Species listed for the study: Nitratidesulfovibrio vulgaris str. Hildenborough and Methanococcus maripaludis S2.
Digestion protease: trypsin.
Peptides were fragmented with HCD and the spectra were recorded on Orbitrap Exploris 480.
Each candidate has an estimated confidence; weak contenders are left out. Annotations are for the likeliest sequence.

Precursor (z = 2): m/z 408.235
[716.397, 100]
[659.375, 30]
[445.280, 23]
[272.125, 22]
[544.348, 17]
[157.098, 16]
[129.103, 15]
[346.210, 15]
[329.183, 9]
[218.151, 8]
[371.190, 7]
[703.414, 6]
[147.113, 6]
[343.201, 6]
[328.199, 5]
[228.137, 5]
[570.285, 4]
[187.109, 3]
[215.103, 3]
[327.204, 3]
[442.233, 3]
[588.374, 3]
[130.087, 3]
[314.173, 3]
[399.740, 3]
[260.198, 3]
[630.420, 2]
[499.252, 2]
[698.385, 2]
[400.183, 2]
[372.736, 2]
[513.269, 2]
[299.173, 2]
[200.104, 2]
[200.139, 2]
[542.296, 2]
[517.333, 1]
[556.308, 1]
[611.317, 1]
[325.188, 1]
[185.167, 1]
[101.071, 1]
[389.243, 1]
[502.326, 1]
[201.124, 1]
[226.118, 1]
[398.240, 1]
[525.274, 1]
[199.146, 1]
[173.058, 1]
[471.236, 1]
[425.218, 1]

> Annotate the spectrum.
147.113 = y1, 218.151 = y2, 346.210 = y3, 445.280 = y4, 544.348 = y5, 659.375 = y6, 716.397 = y7, 157.098 = b2, 272.125 = b3, 371.190 = b4, 130.087 = y1-NH3, 200.139 = y2-H2O, 201.124 = y2-NH3, 328.199 = y3-H2O, 329.183 = y3-NH3, 698.385 = y7-H2O, 129.103 = a2, 343.201 = a4, 173.058 = int GD, 187.109 = int DV-CO, 199.146 = int VV, 200.104 = int QA, 215.103 = int DV, 228.137 = int VQ, 299.173 = int VQA, 314.173 = int DVV, 327.204 = int VVQ, 398.240 = int VVQA, 442.233 = int DVVQ, 101.071 = immonium Q

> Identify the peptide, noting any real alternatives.
#1 VGDVVQAK, probability 99%
Probable co-eluting peptide: ANKIEIK/2 at m/z 408.26, with 260.198 = y2, 389.243 = y3, 502.326 = y4, 556.308 = b5, 630.420 = y5